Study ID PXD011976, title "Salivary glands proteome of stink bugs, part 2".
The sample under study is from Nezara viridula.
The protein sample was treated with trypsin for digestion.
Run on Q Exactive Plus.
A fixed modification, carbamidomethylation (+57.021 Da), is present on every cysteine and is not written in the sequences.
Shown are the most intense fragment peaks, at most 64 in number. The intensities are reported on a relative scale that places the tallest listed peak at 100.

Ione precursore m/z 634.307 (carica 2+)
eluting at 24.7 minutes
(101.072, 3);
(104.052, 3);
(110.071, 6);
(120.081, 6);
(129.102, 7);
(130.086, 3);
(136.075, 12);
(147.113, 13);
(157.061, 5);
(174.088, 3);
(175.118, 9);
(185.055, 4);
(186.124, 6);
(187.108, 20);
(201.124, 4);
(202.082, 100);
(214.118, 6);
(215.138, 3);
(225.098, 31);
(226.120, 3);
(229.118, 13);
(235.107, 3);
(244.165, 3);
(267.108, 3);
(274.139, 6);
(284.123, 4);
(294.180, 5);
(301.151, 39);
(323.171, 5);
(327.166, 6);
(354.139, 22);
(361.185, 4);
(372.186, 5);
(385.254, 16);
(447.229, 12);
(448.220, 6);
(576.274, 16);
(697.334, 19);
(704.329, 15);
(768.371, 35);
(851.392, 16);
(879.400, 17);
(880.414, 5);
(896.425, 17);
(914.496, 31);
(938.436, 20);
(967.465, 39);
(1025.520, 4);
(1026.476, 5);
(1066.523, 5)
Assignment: SNVAQAGTNMFK
Confidence: 99%
Mods: none
Monoisotopic mass: 1266.6027 Da
Cleavages seen: 7 of 11
From protein: Neuropeptide (NEZAVI_LOCUS10465, A0A9P0HGF2)
Position in protein: 59-70
Residues the ladder does not order: S1-N2, G7-M10
Peak assignments:
(101.072, 3) "immonium Q";
(104.052, 3) "immonium M";
(110.071, 6) "none";
(120.081, 6) "immonium F";
(129.102, 7) "y1-H2O";
(130.086, 3) "y1-NH3";
(136.075, 12) "none";
(147.113, 13) "y1";
(157.061, 5) "none";
(174.088, 3) "a2";
(175.118, 9) "none";
(185.055, 4) "b2-NH3";
(186.124, 6) "int(NV-CO)";
(187.108, 20) "none";
(201.124, 4) "none";
(202.082, 100) "b2";
(214.118, 6) "int(NV)";
(215.138, 3) "none";
(225.098, 31) "none";
(226.120, 3) "none";
(229.118, 13) "none";
(235.107, 3) "none";
(244.165, 3) "none";
(267.108, 3) "none";
(274.139, 6) "none";
(284.123, 4) "b3-NH3";
(294.180, 5) "y2";
(301.151, 39) "b3";
(323.171, 5) "none";
(327.166, 6) "none";
(354.139, 22) "none";
(361.185, 4) "none";
(372.186, 5) "b4";
(385.254, 16) "none";
(447.229, 12) "none";
(448.220, 6) "none";
(576.274, 16) "none";
(697.334, 19) "y6";
(704.329, 15) "none";
(768.371, 35) "y7";
(851.392, 16) "none";
(879.400, 17) "y8-NH3";
(880.414, 5) "none";
(896.425, 17) "y8";
(914.496, 31) "none";
(938.436, 20) "none";
(967.465, 39) "y9";
(1025.520, 4) "none";
(1026.476, 5) "none";
(1066.523, 5) "y10"